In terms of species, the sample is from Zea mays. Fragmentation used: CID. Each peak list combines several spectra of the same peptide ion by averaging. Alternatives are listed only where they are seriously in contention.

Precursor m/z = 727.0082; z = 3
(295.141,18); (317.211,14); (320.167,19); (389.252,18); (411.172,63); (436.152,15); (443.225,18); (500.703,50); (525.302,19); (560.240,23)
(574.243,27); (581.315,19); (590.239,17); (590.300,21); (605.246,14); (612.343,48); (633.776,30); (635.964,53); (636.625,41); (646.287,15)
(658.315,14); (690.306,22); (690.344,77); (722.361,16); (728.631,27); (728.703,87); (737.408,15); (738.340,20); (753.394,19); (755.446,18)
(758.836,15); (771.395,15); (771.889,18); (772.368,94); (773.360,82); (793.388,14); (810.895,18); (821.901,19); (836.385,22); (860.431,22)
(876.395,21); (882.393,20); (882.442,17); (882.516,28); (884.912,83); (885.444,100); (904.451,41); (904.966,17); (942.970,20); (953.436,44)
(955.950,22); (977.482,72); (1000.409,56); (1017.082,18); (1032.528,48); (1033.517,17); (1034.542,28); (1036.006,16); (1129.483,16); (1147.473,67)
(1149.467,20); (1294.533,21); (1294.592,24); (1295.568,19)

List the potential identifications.
IC[Carbamidomethyl]HPTEFDFFLC[Carbamidomethyl]SHAGIK - 0.99

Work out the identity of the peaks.
internal-FF 295.141; y3 317.211; b3 411.172; y8++ 443.225; b8++ 500.703; y5 525.302; b9++ 574.243; y10-H2O++ 581.315; internal-PTEFD 590.239; y10++ 590.300; y6 612.343; y16+++ 635.964; b6 738.340; y7 772.368; y7 isotope 773.360; y14++ 836.385; y15-NH3++ 876.395; y15++ 884.912; y8 885.444; y16++ 953.436; b8 1000.409; y9 1032.528; y9 isotope 1033.517; b9-H2O 1129.483; b9 1147.473; b10 1294.533; y11 1294.592